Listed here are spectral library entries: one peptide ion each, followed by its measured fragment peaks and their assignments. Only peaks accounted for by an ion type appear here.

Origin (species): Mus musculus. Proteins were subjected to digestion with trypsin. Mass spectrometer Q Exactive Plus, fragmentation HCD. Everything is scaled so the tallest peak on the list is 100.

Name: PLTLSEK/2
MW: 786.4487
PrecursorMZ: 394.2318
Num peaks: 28
60.045 3 imm(S)
70.066 100 imm(P)
74.061 2 imm(T)
84.045 8 imm(E-H2O)
84.081 14 imm(K-NH3)
86.097 31 imm(L/I)
102.055 9 imm(E)
129.102 17 y1-H2O
130.086 10 y1-NH3
147.112 14 y1
173.128 22 int(LS-CO)
183.149 42 a2
187.143 6 int(LT-CO)
197.128 3 int(LT-H2O)
201.123 6 int(LS)
211.144 11 b2
215.138 6 int(LT)
258.144 5 y2-H2O
276.154 5 y2
294.180 2 b3-H2O
312.189 4 b3
345.177 2 y3-H2O
363.186 18 y3
385.225 4 p-H2O²⁺
476.271 6 y4
577.318 26 y5
672.393 3 y6-H2O
690.401 15 y6
Confidence in the match: confident

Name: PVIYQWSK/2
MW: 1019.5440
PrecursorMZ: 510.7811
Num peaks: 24
72.081 29 imm(V)
84.045 10 imm(Q-NH3)
84.081 16 imm(K-NH3)
86.097 100 imm(L/I)
101.071 12 imm(Q)
129.102 21 y1-H2O
130.086 8 y1-NH3
136.076 24 imm(Y)
147.113 17 y1
159.091 5 imm(W)
169.133 77 a2
197.128 39 b2
234.144 7 y2
292.128 11 int(YQ)
310.212 6 b3
405.213 10 int(IYQ)
420.224 17 y3
530.267 5 y4-H2O
531.257 8 y4-NH3
548.282 6 y4
591.295 3 int(IYQW)
711.344 17 y5
824.429 26 y6
923.497 10 y7
Confidence in the match: confident